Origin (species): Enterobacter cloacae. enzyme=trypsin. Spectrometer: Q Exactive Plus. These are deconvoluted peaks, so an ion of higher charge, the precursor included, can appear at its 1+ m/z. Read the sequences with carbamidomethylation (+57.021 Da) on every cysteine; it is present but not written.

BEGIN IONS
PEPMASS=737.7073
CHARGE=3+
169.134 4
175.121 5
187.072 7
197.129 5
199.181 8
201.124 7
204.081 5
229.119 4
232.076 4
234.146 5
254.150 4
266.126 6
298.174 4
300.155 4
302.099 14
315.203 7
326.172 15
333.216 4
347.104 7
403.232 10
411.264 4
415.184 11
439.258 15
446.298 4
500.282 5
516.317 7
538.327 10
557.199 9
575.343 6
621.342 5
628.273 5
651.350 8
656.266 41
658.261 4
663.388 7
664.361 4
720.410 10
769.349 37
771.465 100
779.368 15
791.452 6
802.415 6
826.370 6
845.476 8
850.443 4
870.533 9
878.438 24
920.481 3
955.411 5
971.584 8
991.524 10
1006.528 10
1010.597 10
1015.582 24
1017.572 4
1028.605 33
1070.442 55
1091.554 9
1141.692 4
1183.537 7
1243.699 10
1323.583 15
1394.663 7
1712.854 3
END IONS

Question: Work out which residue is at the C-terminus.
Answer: The residue is lysine (K).

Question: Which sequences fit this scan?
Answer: HQCMVIGEDLGTVPVEIVSK
ID confidence: almost certain, 99%
Other candidates: none close

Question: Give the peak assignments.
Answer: y2 (234.146) | y3 (333.216) | y4 (446.298) | y5 (575.343) | y7 (771.465) | y8 (870.533) | y9 (971.584) | y10 (1028.605) | y11 (1141.692) | b2 (266.126) | b4 (557.199) | b5 (656.266) | b6 (769.349) | b7 (826.370) | b8 (955.411) | b9 (1070.442) | b10 (1183.537) | y3-H2O (315.203) | y10-H2O (1010.597) | b12-H2O (1323.583) | a5 (628.273) | internal VP-CO (169.134) | internal GE (187.072) | internal VP (197.129) | internal TV (201.124) | internal DL (229.119) | internal IGE (300.155) | internal GED (302.099) | internal PVE (326.172) | internal IGED (415.184) | internal PVEI (439.258) | internal PVEIV (538.327)

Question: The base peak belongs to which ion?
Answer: At m/z 771.465: y7, corresponding to the last 7 residues (PVEIVSK), charge 1+.

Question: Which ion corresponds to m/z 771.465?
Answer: You are looking at y7 at m/z 771.465, which corresponds to the last 7 residues (PVEIVSK), charge 1+.

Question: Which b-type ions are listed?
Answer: b2, b4, b5, b6, b7, b8, b9 and b10.

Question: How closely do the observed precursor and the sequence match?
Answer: -3.4 ppm, based on a calculated m/z of 737.7098.